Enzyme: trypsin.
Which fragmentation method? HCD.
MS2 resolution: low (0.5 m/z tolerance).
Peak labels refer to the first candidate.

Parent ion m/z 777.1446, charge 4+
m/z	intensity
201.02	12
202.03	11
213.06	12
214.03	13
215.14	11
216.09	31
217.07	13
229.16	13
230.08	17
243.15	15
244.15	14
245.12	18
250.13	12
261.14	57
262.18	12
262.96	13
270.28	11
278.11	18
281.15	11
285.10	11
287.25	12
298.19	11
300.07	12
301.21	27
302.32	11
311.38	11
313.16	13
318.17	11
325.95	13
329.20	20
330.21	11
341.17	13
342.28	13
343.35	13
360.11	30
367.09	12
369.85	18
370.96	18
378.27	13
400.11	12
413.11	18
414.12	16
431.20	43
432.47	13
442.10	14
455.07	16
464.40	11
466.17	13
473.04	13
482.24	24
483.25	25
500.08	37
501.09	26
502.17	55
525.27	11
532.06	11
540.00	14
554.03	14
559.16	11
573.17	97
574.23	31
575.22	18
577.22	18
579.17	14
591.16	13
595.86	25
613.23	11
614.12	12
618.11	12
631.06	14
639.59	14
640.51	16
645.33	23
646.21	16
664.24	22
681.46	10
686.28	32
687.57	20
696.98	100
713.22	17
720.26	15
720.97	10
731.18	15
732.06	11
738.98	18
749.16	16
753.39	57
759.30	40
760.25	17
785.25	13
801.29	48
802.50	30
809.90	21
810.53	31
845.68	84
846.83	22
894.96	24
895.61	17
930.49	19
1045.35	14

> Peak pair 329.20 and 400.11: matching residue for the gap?
Between the peaks lies a gap of 70.91, matching alanine (A), for which the residue mass is 71.04.

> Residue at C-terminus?
Lysine (K).

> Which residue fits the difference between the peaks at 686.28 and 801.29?
gap=115.01; residue=aspartate (D); residue mass=115.03

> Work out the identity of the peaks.
* 261.14 = y2 +NK
* 360.11 = y3 +V
* 431.20 = y4 +A
* 502.17 = y5 +A
* 573.17 = y6 +A
* 686.28 = y7 +I
* 801.29 = y8 +D
* 930.49 = y9 +E
* 1045.35 = y10 +D
* 329.20 = b4
* 400.11 = b5 +A
* 696.98 = b14(2+)
* 753.39 = b15(2+) +I
* 809.90 = b16(2+) +I
* 845.68 = b17(2+) +A
* 894.96 = b18(2+) +V
* 216.09 = b3 or y4(2+)
* 574.23 = y6 isotope

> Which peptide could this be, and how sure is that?
SGAIATTISHDSHNIIAVGTNDEDIAAAVNK
Confidence in the match: 99%

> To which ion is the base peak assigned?
Identity of m/z 696.98: b14(2+) - the first 14 residues (SGAIATTISHDSHN), charge 2+.